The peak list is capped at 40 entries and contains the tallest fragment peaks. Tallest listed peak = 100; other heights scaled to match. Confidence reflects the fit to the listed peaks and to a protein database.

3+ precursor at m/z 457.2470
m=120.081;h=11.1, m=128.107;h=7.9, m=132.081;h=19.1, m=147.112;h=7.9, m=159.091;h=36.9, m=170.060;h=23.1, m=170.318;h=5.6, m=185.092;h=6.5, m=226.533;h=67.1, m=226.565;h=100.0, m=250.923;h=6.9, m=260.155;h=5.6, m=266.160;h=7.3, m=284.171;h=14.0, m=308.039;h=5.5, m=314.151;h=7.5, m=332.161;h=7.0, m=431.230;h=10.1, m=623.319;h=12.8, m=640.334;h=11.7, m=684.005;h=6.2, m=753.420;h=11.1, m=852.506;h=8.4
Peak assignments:
imm F: 120.081
y1: 147.112
imm W: 159.091
y2-H2O: 266.160
y2: 284.171
int. PSF-H2O: 314.151
int. PSF: 332.161
int. PSFV: 431.230
y5-NH3: 623.319
y5: 640.334
y6: 753.420
Match: WPSFVIQDIHK
Assignment confidence: 0.99
Mods: none | Molecular formula: C66H96N16O16 | Matched intensity: 34% | Backbone bonds with an ion: 4 of 10 | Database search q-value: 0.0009 | From protein: protein disulfide-isomerase (FOMPIDRAFT_1022334, S8EKF3) | Measured neutral mass: 1368.719 Da

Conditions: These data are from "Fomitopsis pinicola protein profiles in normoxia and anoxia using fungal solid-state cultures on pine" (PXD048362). The biological source of the sample is Fomitopsis pinicola. The peptides come from proteins digested with trypsin. These spectra were measured on Orbitrap Exploris 480.